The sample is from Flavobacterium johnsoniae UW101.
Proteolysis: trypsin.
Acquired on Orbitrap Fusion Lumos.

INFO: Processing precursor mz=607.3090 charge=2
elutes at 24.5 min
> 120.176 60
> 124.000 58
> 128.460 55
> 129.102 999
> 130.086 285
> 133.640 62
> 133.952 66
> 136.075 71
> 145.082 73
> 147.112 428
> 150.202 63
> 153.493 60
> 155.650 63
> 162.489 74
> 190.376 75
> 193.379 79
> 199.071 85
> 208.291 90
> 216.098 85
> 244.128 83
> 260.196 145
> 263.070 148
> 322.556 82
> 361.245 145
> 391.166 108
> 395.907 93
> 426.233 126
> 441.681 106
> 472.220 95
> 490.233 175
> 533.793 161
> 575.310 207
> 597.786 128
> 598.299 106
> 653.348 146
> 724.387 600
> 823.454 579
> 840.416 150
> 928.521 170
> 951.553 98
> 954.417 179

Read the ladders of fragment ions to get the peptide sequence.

The 2+ precursor ion, m/z 607.3090, has neutral mass 1212.603 Da.

y series, C-terminal end first, starting from the mass of water plus a proton (19.018):
y1 147.112: +128.094 = K
y2 260.196: +113.084 = L/I
y3 361.245: +101.049 = T
y5 653.348: +292.103 = a gap that may be E + Y (this step gives no order)
y6 724.387: +71.039 = A
y7 823.454: +99.067 = V
y8 951.553: +128.099 = K
Interval from the last y ion to the full peptide (MH+): 262.06 = a gap that may be D + M(+15.99) (this step gives no order)

b ladder (N-terminus first), start = proton (1.007):
b2 263.070: +262.063 = a gap that may be D + M(+15.99), or M + M (this step gives no order)
b3 391.166: +128.096 = K
b4 490.233: +99.067 = V
b ion 954.417: +464.184 = a gap, left open
From the end of the b ladder to the whole peptide (MH+, less water): 241.18 = a gap that may be K + L/I (this step gives no order)

Together the steps give <gap 262.063>KVA<gap 292.103>TLK, with each open stretch written as its mass. L stands for leucine or isoleucine, which have the same mass.

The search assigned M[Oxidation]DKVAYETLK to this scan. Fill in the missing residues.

M[Oxidation]D weighs 262.062, for the gap of 262.063.
YE weighs 292.106, for the gap of 292.103.
Whole peptide: calculated 1212.606 Da, measured 1212.603.

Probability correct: 99%
Matched peaks:
y1-18 129.102
y1-17 130.086
immonium Y 136.075
y1 147.112
b2-64 199.071
internal-DK 244.128
y2 260.196
b2 263.070
y3 361.245
b3 391.166
b4-64 426.233
b4-18 472.220
b4 490.233
y9^2 533.793
precursor-64^2 575.310
precursor-18^2 598.299
y5 653.348
y6 724.387
y7 823.454
y8 951.553
b8 954.417